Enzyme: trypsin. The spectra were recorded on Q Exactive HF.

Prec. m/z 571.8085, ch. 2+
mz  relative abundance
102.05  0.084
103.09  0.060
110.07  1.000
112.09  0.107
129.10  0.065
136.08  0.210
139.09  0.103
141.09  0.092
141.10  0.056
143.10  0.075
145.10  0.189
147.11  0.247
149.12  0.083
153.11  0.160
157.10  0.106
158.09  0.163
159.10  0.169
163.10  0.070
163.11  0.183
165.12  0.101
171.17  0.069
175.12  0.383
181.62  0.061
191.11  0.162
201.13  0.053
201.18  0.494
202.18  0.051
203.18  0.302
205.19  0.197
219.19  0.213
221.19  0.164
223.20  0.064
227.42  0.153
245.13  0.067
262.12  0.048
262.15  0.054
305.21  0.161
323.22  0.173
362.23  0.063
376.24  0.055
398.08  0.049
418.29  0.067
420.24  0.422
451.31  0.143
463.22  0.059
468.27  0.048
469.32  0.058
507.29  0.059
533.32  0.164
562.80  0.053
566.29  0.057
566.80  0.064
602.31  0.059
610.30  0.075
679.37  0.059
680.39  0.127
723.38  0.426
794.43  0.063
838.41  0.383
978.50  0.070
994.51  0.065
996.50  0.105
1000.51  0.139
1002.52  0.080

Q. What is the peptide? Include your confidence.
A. [iTRAQ8plex]-DLFNSSR
Confidence: 99%

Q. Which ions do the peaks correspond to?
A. 112.09 imm(R-NH3), 158.09 y1-NH3, 175.12 y1, 245.13 y2-NH3, 262.15 y2, 420.24 b1, 463.22 y4, 533.32 b2, 562.80 prec-H2O(2+), 610.30 y5, 680.39 b3, 723.38 y6, 794.43 b4

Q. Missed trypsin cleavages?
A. Count: 0.

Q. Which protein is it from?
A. Nucleus accumbens associated 1 (NACC1, A0A452FUV1), residues 57 to 63 (other genes whose proteins hold it: 2).